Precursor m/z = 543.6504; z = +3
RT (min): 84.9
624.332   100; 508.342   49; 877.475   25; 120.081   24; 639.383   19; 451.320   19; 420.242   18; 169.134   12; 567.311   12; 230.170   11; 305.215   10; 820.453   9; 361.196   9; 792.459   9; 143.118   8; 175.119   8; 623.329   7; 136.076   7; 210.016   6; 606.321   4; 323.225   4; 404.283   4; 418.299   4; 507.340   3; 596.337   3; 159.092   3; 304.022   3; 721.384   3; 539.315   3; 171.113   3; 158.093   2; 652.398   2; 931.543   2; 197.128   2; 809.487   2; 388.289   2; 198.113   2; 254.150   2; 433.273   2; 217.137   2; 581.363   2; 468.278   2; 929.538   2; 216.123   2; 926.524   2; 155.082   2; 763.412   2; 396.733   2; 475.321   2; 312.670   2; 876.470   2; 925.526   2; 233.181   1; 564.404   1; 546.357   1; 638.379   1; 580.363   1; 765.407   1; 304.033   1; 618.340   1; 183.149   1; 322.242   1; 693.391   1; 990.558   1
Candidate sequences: {"[TMTpro]-DFGPVGIMGK[TMTpro]": "near certain, 99%"}
Modifications: a TMTpro tag on the N-terminus and a TMTpro tag on K10; Molecular formula: C62[13C]14H123N13[15N]4O19S; Theoretical neutral mass: 1627.9253 Da; Matched intensity: 75%; Cleavages seen: 9 of 9; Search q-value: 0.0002
Ions assigned:
624.332   100 [b(3)]; 508.342   49 [y(2)]; 877.475   25 [b(6)]; 120.081   24 [immonium F]; 639.383   19 [y(3)]; 451.320   19 [y(1)]; 420.242   18 [b(1)]; 169.134   12 [int PV-CO]; 567.311   12 [b(2)]; 230.170   11 [unknown]; 305.215   10 [whole tag]; 820.453   9 [b(5)]; 361.196   9 [unknown]; 792.459   9 [y(5)-NH3]; 143.118   8 [int GI-CO]; 175.119   8 [unknown]; 623.329   7 [unknown]; 136.076   7 [unknown]; 210.016   6 [unknown]; 606.321   4 [b(3)-H2O]; 323.225   4 [unknown]; 404.283   4 [unknown]; 418.299   4 [unknown]; 507.340   3 [unknown]; 596.337   3 [a(3)]; 159.092   3 [unknown]; 304.022   3 [unknown]; 721.384   3 [b(4)]; 539.315   3 [a(2)]; 171.113   3 [int GI]; 158.093   2 [unknown]; 652.398   2 [unknown]; 931.543   2 [unknown]; 197.128   2 [int PV]; 809.487   2 [y(5)]; 388.289   2 [unknown]; 198.113   2 [unknown]; 254.150   2 [int GPV]; 433.273   2 [unknown]; 217.137   2 [unknown]; 581.363   2 [unknown]; 468.278   2 [unknown]; 929.538   2 [unknown]; 216.123   2 [unknown]; 926.524   2 [unknown]; 155.082   2 [int GP]; 763.412   2 [unknown]; 396.733   2 [y(5)-NH3++]; 475.321   2 [unknown]; 312.670   2 [unknown]; 876.470   2 [unknown]; 925.526   2 [unknown]; 233.181   1 [unknown]; 564.404   1 [unknown]; 546.357   1 [unknown]; 638.379   1 [unknown]; 580.363   1 [unknown]; 765.407   1 [unknown]; 304.033   1 [unknown]; 618.340   1 [unknown]; 183.149   1 [unknown]; 322.242   1 [unknown]; 693.391   1 [a(4)]; 990.558   1 [b(7)]

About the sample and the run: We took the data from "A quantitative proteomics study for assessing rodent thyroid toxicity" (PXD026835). The sample was obtained from Rattus norvegicus. Tissue lysed in RIPA buffer with inhibitors; SP3 digestion with trypsin; TMTpro 16-plex labelling; two fractions; nano-LC (UltiMate 3000, NanoMate ESI) on Q Exactive HF, top-15 data-dependent acquisition. Recorded for this sample: strain: Wistar (RjHan:WI), male; material: liver; fraction: 1. Digestion was done with trypsin. Instrument used: Q Exactive HF. Fragmentation used: HCD.